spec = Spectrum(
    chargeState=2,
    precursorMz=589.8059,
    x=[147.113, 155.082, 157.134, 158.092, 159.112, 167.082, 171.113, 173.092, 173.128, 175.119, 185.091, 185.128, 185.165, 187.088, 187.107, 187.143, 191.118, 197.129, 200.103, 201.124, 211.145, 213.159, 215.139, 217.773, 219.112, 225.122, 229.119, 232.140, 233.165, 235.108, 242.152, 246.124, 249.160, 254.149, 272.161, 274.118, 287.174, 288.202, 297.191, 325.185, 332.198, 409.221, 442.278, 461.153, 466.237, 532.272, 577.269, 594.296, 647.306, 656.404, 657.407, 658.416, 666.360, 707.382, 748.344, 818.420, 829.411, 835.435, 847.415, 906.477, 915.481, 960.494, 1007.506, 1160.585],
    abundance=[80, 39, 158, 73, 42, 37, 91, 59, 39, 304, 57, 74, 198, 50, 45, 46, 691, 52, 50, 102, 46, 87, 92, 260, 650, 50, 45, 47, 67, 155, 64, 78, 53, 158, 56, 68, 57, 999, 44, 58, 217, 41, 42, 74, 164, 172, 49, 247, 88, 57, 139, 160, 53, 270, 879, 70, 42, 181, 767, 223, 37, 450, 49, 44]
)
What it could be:
1. AFIVTDEDIR: 0.99
Chemical formula: C52H83N13O18; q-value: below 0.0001; Taxon: Homo sapiens; Observed mass: 1177.597 Da; Order taken from the database: A1-F2, E7-D8
Interpreted peaks: 175.119: y1, 288.202: y2, 532.272: y4, 647.306: y5, 748.344: y6, 847.415: y7, 960.494: y8, 219.112: b2, 332.198: b3, 158.092: y1-NH3, 829.411: y7-H2O, 191.118: a2, 173.128: int. VT-CO, 185.165: int. IV-CO, 201.124: int. VT, 213.159: int. IV, 229.119: int. DI, 461.153: int. TDED

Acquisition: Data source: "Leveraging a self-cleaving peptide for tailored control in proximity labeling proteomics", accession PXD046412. The biological material was derived from Homo sapiens. The sample: material: cells; extract: streptavidin pull-down of biotinylated proteins. Peptides were generated by digestion with trypsin. Instrument for these spectra: Q Exactive HF. These are deconvoluted peaks, so an ion of higher charge, the precursor included, can appear at its 1+ m/z.